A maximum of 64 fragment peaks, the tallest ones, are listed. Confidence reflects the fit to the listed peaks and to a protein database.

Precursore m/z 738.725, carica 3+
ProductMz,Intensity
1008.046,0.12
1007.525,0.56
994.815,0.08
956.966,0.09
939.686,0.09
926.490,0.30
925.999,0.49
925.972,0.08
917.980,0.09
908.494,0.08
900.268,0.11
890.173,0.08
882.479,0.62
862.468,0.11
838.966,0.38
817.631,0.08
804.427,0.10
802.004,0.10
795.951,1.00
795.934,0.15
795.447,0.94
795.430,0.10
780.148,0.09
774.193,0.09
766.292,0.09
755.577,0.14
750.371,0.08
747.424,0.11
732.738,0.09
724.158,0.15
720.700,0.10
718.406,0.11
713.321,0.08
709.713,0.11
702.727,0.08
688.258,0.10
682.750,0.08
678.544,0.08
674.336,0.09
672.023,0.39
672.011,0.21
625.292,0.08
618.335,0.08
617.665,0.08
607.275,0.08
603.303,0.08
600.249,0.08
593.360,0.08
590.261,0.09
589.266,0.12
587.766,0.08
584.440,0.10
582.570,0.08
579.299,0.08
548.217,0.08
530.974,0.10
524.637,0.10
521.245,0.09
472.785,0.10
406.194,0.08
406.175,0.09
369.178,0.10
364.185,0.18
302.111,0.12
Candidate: SLYSSSPGGAYVTRSSAVRLR (probable, 90%)
Molecular formula: C95H156N30O31 | Theoretical neutral mass: 2213.1553 Da | Share of listed intensity explained: 50% | Bonds covered: 8 of 20 | Source protein: Vimentin (Vim, P20152) | Stretches of unproven order: P7-G8, G9-T13, R14-R21
Ions assigned: 364.185 -> b3+, 472.785 -> y8++, 607.275 -> b6-H2O+, 617.665 -> y18+++, 625.292 -> b6+, 672.023 -> y19+++, 709.713 -> y20+++, 718.406 -> y13++, 795.447 -> y15++, 795.951 -> y15++ 13C, 838.966 -> y16++, 882.479 -> y17++, 925.999 -> y18++, 1007.525 -> y19++

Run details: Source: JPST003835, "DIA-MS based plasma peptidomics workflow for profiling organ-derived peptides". In terms of species, the sample is from Mus musculus. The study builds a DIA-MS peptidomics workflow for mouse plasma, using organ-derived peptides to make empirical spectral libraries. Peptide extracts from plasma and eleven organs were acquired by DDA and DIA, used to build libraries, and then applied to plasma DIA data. Conditions of this sample: material: pancreas; extract: endogenous peptide extract. Digestion protocol: none (no protease). Data were collected on timsTOF HT.